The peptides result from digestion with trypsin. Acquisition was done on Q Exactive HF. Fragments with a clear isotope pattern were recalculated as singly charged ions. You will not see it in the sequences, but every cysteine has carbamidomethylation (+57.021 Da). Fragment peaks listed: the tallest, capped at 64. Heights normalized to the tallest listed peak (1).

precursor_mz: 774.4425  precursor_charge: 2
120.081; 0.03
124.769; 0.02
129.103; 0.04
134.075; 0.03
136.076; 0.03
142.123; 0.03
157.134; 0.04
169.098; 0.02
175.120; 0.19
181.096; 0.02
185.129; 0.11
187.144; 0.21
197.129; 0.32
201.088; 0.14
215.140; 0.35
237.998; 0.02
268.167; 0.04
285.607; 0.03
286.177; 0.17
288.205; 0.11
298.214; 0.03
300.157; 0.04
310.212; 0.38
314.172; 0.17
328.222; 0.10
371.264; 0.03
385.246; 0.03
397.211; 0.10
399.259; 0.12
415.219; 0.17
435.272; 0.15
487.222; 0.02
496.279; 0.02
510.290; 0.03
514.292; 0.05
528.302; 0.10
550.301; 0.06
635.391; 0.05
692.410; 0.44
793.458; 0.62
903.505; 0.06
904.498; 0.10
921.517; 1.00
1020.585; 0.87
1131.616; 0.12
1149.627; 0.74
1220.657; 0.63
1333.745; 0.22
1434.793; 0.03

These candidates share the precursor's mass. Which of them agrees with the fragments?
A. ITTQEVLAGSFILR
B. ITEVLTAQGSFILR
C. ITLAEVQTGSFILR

ITLAEVQTGSFILR, labeled C.

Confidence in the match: very high
Fragment assignments:
y1: 175.12
y2: 288.21
y5: 635.39
y6: 692.41
y7: 793.46
y8: 921.52
y9: 1020.59
y10: 1149.63
y11: 1220.66
y12: 1333.75
y13: 1434.79
b2: 215.14
b3: 328.22
b4: 399.26
b5: 528.30
y8-H2O: 903.51
y8-NH3: 904.50
y10-H2O: 1131.62
b2-H2O: 197.13
b3-H2O: 310.21
b5-H2O: 510.29
a2: 187.14
a4: 371.26
internal-LA-CO: 157.13
internal-LA: 185.13
internal-AE: 201.09
internal-TLA-H2O: 268.17
internal-TLA: 286.18
internal-AEV: 300.16
internal-LAE: 314.17
internal-TLAE: 415.22
F immonium: 120.08